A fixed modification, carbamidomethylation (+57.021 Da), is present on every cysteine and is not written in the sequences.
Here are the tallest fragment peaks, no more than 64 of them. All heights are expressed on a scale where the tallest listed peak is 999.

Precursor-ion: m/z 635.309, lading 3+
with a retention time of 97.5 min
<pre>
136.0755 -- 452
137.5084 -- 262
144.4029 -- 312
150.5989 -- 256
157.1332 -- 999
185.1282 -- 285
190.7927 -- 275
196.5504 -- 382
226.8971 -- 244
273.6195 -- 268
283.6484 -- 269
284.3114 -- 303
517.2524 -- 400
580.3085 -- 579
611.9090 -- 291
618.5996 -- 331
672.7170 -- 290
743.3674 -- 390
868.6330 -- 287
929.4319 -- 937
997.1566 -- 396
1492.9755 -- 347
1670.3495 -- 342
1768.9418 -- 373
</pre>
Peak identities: {"580.3085": "y4", "743.3674": "y5", "929.4319": "y7", "185.1282": "b2", "157.1332": "a2", "136.0755": "Imm-Y"}
Rank 1: AISFVGSNQAGEYIYER [90%]
Theoretical neutral mass: 1902.9112 Da | Intensity explained: 39% | Bond coverage: 4 of 16 | Protein: Methylmalonate-semialdehyde/malonate-semialdehyde dehydrogenase [acylating], mitochondrial (ALDH6A1, A0A671UE45) | Residues whose order the peaks leave open: A1-I2, S3-A10, G11-E12, I14-R17

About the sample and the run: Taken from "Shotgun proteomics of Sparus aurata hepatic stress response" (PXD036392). Taxonomy: Sparus aurata. Proteolytic enzyme: trypsin. Data were collected on Q Exactive.